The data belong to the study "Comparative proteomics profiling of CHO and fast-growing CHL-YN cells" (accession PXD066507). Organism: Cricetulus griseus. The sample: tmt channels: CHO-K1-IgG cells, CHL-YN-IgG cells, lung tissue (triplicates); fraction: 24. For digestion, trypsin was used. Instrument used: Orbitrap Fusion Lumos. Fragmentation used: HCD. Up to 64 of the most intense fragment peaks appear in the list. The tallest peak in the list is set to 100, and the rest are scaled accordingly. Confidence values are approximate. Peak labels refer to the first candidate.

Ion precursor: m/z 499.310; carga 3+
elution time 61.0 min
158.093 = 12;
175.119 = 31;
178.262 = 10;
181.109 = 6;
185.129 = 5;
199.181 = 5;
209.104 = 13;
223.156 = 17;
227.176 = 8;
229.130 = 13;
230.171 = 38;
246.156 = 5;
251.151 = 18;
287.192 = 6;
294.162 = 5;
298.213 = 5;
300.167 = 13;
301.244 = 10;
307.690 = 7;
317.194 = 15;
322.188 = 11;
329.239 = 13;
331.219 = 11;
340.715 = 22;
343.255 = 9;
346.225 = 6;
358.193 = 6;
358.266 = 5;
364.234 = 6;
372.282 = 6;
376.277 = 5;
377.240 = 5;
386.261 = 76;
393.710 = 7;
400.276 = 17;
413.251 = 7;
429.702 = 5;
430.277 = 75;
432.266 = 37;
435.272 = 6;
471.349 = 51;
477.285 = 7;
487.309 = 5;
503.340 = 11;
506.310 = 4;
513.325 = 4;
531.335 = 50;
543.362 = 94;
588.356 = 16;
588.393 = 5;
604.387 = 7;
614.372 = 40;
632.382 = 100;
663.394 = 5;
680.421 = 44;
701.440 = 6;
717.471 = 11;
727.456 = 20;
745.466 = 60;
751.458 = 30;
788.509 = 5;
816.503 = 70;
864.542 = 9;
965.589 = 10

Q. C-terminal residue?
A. Residue: arginine (R).

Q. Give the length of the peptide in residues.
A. 12 residues long.

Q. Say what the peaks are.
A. 175.119 [y1], 246.156 [y2], 317.194 [y3], 430.277 [y4], 543.362 [y5], 680.421 [y6], 340.715 [y6++], 751.458 [y7], 864.542 [y8], 965.589 [y9], 331.219 [b1], 432.266 [b2], 531.335 [b3], 632.382 [b4], 745.466 [b5], 816.503 [b6], 477.285 [b7++], 158.093 [y1-NH3], 229.130 [y2-NH3], 300.167 [y3-NH3], 413.251 [y4-NH3], 663.394 [y6-NH3], 513.325 [b3-H2O], 614.372 [b4-H2O], 727.456 [b5-H2O], 503.340 [a3], 604.387 [a4], 717.471 [a5], 788.509 [a6], 181.109 [int AH-CO], 185.129 [int LA], 199.181 [int LL-CO], 209.104 [int AH], 223.156 [int HL-CO], 227.176 [int LL], 251.151 [int HL], 298.213 [int LLA], 322.188 [int LAH], 364.234 [int HLL], 435.272 [int LAHL], 230.171 [tag ion]

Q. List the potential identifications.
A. {"[TMT6plex]-TTVTLAHLLAAR": "99%"}

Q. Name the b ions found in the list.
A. b1, b2, b3, b4, b5, b6 and b7.

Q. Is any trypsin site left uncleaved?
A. No, none.

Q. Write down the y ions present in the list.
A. y1, y2, y3, y4, y5, y6, y7, y8 and y9.